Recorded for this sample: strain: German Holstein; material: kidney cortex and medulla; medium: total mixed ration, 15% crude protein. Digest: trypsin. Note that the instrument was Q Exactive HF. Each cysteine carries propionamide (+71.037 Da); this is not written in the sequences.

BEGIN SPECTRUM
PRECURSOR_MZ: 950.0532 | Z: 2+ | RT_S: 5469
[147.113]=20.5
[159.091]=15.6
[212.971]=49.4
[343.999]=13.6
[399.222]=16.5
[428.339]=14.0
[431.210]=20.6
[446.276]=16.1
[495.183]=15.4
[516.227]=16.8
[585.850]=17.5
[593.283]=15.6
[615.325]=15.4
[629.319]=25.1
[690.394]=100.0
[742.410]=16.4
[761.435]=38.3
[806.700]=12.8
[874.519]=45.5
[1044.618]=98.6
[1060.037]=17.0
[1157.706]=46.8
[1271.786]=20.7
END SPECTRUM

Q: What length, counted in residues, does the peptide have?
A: Its length is 17 residues.

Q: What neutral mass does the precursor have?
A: 1898.092 Da, obtained as 2 × (m/z − 1.00728).

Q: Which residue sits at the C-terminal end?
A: K, that is, lysine.

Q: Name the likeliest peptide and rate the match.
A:
#1 IGLN[Deamidated]ETLLGIIAPFWLK | 95%

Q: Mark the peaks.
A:
147.113	y1
446.276	y3
690.394	y5
761.435	y6
874.519	y7
1044.618	y9
1157.706	y10
399.222	b4
629.319	b6
742.410	b7
431.210	int(PFW)
159.091	imm(W)

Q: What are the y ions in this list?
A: y1, y3, y5, y6, y7, y9 and y10.

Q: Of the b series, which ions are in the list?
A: b4, b6 and b7.